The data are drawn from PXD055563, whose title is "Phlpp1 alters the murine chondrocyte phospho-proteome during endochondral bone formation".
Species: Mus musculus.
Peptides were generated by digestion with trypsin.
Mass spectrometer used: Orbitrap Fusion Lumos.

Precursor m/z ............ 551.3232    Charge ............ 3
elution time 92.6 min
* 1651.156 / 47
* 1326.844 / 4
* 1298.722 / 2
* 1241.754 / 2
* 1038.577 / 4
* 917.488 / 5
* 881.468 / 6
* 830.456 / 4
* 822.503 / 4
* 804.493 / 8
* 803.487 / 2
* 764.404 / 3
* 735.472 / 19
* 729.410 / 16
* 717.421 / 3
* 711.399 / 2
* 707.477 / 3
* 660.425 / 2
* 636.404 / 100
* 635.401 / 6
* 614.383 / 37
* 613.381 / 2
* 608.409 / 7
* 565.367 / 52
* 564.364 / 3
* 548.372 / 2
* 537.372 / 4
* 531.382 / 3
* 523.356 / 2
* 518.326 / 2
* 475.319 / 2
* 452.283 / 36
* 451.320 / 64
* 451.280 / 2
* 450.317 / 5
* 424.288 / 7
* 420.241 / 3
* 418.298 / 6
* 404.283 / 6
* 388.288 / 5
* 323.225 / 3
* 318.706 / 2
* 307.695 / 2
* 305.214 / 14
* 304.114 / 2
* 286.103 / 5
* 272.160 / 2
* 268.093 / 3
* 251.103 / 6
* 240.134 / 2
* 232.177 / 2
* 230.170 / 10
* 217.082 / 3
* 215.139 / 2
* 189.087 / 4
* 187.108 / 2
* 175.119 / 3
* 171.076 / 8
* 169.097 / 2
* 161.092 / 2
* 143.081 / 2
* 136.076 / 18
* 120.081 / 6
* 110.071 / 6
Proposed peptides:
1) (tmtpro)-FLAVSTDYK(tmtpro) [99%]
PTMs: a TMTpro tag on the N-terminus and a TMTpro tag on K9
Elemental formula: C65[13C]14H124N12[15N]4O21
Precursor error: -0.0 ppm
Bonds covered: 8 of 8
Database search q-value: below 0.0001
Measured neutral mass: 1650.948 Da
Peak labels: {"F immonium": 120.08, "Y immonium": 136.08, "int. ST-CO": 161.09, "int. VS-H2O": 169.10, "int. ST-H2O": 171.08, "int. VS": 187.11, "int. ST": 189.09, "int. TD": 217.08, "int. STD-H2O": 286.10, "int. STD": 304.11, "intact tag": 305.21, "y2^2": 307.70, "a1": 424.29, "y1": 451.32, "b1": 452.28, "a2": 537.37, "b2": 565.37, "a3": 608.41, "y2": 614.38, "b3": 636.40, "a4": 707.48, "y3-H2O": 711.40, "y3": 729.41, "b4": 735.47, "b5-H2O": 804.49, "b5": 822.50, "y4": 830.46, "y5": 917.49, "b7": 1038.58}